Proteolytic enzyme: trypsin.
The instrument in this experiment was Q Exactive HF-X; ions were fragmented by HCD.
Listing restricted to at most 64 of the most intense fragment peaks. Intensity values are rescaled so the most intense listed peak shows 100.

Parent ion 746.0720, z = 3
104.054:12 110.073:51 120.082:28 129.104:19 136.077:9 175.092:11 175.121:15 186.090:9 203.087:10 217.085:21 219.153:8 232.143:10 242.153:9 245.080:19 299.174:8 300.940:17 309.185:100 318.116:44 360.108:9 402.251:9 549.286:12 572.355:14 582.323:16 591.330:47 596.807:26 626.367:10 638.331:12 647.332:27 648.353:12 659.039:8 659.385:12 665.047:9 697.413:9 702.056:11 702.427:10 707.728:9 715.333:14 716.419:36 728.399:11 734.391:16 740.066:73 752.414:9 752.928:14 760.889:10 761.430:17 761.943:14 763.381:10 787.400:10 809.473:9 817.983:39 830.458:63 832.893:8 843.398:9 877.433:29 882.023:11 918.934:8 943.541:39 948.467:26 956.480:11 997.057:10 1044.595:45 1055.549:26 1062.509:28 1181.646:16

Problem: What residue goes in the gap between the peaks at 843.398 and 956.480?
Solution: Here the gap is 113.082, a match for leucine or isoleucine (L/I) with its residue mass of 113.084.

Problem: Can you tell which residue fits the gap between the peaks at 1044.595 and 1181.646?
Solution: The match is histidine (H): gap 137.051, residue mass 137.059.

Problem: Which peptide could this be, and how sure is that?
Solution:
- DEDNKLQLVHTLNGSGLAVGR (0.99)

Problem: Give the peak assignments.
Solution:
Imm-H 110.073
y1 175.121
a2 217.085
y2 232.143
int LQ 242.153
b2 245.080
b3 360.108
y4 402.251
y6 572.355
y12-H2O++ 582.323
y12++ 591.330
b10++ 596.807
y18+++ 626.367
b11-H2O++ 638.331
b11++ 647.332
y7 659.385
y14++ 697.413
y20+++ 707.728
b6 715.333
y8 716.419
precursor-H2O+++ 740.066
y15-NH3++ 752.928
b13++ 760.889
y15++ 761.430
y16-NH3++ 809.473
y16++ 817.983
y9 830.458
b7 843.398
y17++ 882.023
y10 943.541
b8 956.480
y11 1044.595
b9 1055.549
y12 1181.646
Probably co-isolated: MADLNANDVTAAMR (2+), giving b2 203.087, b3 318.116, y5 549.286, y6 648.353, y7 763.381, y8 877.433, y9 948.467, y10 1062.509